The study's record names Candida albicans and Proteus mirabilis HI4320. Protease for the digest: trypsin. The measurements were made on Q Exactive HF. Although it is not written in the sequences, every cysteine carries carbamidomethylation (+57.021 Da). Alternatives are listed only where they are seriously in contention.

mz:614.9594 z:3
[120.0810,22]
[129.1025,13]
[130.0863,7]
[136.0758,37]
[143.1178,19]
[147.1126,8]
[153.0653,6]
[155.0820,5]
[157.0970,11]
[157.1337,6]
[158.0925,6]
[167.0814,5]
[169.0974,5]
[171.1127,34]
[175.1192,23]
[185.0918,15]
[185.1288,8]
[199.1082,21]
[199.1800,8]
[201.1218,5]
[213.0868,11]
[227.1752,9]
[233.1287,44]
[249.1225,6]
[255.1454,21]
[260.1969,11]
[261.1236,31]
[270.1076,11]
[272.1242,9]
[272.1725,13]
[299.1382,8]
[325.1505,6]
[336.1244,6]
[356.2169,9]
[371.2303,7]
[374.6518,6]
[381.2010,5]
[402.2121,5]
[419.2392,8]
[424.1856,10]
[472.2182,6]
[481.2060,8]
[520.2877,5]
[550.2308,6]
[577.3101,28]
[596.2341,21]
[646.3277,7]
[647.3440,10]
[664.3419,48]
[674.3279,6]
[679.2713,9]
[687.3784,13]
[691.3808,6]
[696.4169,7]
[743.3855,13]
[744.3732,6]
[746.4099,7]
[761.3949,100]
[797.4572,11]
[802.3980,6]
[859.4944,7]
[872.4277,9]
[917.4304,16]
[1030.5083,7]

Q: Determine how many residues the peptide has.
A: It has 17 residues.

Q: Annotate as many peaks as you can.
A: 175.1192 y1 +R; 272.1725 y2 +P; 419.2392 y3 +F; 520.2877 y4 +T; 577.3101 y5 +G; 664.3419 y6 +S; 761.3949 y7 +P; 381.2010 y7 2+; 171.1127 b2 +VA; 158.0925 y1-NH3; 255.1454 y2-NH3; 402.2121 y3-NH3; 646.3277 y6-H2O; 743.3855 y7-H2O; 744.3732 y7-NH3; 872.4277 y8-NH3; 143.1178 a2; 157.0970 internal PS-CO; 167.0814 internal PS-H2O; 169.0974 internal AP; 185.0918 internal PS; 233.1287 internal PY-CO; 249.1225 internal TF; 261.1236 internal PY; 424.1856 internal PYY; 481.2060 internal PYYG; 596.2341 internal PYYGD; 120.0810 imm F; 136.0758 imm Y

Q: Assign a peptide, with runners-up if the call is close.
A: VAPYYGDTSQPSGTFPR
Estimated probability: 0.99
Alternative assignments: -

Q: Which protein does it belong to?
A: Bifunctional purine biosynthesis protein PurH (purH, B4EYT2, Proteus mirabilis), residues 198 to 214.

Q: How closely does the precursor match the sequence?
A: The computed m/z is 614.9601; the error is therefore -1.1 ppm.

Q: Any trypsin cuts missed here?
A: None.

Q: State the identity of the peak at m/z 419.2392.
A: m/z 419.2392 is assigned as y3, that is, the last 3 residues (FPR), charge 1+.